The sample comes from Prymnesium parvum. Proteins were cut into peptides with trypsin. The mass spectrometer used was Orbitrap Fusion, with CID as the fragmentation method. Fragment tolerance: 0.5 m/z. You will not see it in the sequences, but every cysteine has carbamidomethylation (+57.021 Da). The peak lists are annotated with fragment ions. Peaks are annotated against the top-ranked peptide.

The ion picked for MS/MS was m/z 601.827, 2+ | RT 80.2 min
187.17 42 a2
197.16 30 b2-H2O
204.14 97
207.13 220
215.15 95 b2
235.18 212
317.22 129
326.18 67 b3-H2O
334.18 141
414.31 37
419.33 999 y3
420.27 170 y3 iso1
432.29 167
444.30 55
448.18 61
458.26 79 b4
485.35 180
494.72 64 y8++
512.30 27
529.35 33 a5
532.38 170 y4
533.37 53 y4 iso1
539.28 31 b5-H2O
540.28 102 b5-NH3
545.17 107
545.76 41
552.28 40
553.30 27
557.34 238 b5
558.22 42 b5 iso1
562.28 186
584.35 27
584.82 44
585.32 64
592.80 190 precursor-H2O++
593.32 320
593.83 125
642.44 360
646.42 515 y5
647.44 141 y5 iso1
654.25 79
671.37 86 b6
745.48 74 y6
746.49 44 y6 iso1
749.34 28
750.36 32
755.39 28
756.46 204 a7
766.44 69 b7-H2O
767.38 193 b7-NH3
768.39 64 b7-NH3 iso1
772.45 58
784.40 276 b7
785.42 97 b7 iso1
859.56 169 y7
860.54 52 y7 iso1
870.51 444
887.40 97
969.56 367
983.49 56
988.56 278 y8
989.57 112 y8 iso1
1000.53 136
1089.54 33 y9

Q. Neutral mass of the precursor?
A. The expression (m/z − 1.00728) × 2 evaluates to 1201.639 Da.

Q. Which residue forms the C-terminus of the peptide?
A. That is arginine (R).

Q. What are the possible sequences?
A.
- ITENVNLPFR | very strong, 99%

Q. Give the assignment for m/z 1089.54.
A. The ion observed at m/z 1089.54 is y9. It represents the last 9 residues (TENVNLPFR), charge 1+.

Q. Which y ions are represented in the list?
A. y3, y4, y5, y6, y7, y8 and y9.